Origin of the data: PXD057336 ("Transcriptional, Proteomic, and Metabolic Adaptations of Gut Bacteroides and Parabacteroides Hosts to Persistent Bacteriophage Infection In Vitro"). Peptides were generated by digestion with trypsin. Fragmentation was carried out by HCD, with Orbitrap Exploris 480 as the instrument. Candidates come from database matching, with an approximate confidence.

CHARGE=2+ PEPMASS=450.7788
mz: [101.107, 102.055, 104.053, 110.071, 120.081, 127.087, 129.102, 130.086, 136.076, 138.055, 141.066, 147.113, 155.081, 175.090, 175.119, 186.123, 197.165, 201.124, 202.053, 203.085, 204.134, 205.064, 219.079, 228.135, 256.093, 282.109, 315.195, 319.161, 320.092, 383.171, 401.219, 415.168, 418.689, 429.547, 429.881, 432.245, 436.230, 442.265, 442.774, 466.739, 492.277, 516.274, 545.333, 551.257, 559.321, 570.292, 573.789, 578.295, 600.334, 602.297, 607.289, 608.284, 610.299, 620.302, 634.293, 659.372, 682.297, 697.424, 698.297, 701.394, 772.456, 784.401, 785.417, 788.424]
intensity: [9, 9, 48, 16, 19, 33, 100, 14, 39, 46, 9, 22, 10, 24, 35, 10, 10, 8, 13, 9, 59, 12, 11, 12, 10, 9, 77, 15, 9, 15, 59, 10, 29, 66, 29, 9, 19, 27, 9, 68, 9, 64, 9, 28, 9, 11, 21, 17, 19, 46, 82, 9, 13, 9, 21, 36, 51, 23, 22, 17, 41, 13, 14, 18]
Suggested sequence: KLNLLDGK, 99%
Modifications: none
Formula: C40H73N11O12
Calculated monoisotopic mass: 899.5440 Da
Mass error: -1.1 ppm
Matched intensity: 23%
Bonds covered: 7 of 7
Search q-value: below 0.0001
Identified fragments:
101.107 a_1
129.102 y_1-H2O
130.086 y_1-NH3
147.113 y_1
186.123 y_2-H2O
204.134 y_2
319.161 y_3
432.245 y_4
442.265 prec-NH3++
545.333 y_5
659.372 y_6
697.424 b_6
772.456 y_7